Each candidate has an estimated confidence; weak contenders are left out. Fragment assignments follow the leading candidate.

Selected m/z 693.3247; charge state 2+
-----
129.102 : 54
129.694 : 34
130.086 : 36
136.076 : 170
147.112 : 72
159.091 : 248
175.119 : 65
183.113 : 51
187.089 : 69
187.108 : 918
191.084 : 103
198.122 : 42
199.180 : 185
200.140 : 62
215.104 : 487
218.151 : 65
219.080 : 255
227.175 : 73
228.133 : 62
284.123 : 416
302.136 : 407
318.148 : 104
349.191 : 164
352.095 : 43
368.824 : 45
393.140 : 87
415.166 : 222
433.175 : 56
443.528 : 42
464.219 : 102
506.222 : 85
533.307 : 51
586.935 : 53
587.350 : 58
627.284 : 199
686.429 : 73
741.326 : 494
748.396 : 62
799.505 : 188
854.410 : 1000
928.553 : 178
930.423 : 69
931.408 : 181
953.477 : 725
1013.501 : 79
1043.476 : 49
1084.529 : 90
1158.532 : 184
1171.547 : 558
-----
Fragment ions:
147.11 → y1 +K
218.15 → y2 +A
349.19 → y3 +M
464.22 → y4 +D
627.28 → y5 +Y
741.33 → y6 +N
854.41 → y7 +I
953.48 → y8 +V
1084.53 → y9 +M
1171.55 → y10 +S
215.10 → b2 +DV
302.14 → b3 +S
433.18 → b4 +M
129.10 → y1-H2O
130.09 → y1-NH3
200.14 → y2-H2O
284.12 → b3-H2O
415.17 → b4-H2O
187.11 → a2
191.08 → SM-CO internal
219.08 → SM internal
228.13 → IN internal
318.15 → VSM internal
393.14 → NYD internal
136.08 → Y immonium
Shortlist:
* DVSMVINYDMAK | 0.99
Elemental formula: C59H96N14O20S2; Theoretical neutral mass: 1384.6367 Da; Precursor error: -1.3 ppm; Explained intensity: 76%; Bonds covered: 10 of 11; Observed mass: 1384.635 Da; Order not shown by the fragments: D1-V2

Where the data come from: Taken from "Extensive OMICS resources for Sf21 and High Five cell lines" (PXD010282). Organisms in this study: Spodoptera frugiperda and Trichoplusia ni. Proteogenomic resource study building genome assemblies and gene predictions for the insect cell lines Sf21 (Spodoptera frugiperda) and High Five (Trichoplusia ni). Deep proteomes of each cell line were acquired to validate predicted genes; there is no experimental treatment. Recorded for this sample: strain: High Five; material: cells; extract: tryptic peptides, high pH reversed-phase prefractionated; method: MaxQuant Andromeda peak list, HCD FTMS. Proteins were subjected to digestion with trypsin. Peaks come from MaxQuant's processed lists, in which most multiply charged fragments are given as 1+.